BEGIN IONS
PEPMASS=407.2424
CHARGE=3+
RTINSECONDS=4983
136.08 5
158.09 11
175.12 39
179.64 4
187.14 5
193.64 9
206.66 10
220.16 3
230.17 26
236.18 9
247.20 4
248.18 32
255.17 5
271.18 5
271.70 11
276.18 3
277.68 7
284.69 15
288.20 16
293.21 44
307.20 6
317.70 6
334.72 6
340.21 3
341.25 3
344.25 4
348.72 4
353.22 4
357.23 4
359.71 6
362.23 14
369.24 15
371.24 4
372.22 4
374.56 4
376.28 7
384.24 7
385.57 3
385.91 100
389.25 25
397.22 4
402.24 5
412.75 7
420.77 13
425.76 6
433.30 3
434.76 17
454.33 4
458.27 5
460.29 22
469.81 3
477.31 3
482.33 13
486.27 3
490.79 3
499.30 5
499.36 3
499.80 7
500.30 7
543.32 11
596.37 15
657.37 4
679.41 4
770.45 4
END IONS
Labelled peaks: y1 = 175.12; y2 = 288.20; y3 = 389.25; y4 = 460.29; b1++ = 193.64; b2 = 499.36; b3++ = 307.20; y1-NH3 = 158.09; y2-NH3 = 271.18; y3-H2O = 371.24; y3-NH3 = 372.22; y5-CH4SO = 543.32; y6-CH4SO = 657.37; y7-CH4SO = 770.45; b2-NH3 = 482.33; b3-NH3 = 596.37; parent-CH4SO+++ = 385.91; whole tag = 230.17
Top hit: (tmt)-RLNM(ox)ATLR (99%)
Modifications: a TMT 6/10/11-plex tag on the N-terminus and oxidation on M4
Molecular formula: C48[13C]4H95N16[15N]O14S
Precursor error: -1.3 ppm
Backbone bonds with an ion: 7 of 7
Order not shown by the fragments: none

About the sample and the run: The sample originates from Homo sapiens. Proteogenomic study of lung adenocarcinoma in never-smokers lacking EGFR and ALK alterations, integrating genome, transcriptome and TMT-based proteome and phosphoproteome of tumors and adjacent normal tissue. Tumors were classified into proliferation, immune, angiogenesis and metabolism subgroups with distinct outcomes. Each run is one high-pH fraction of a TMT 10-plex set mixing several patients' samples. Recorded for this sample: material: lung tissue; clinical group: never-smoker lung adenocarcinoma without EGFR or ALK alteration; extract: tryptic peptides, high-pH reversed-phase fraction, global proteome; fraction: 7. The digesting enzyme was trypsin. Mass spectrometer Q Exactive, fragmentation HCD.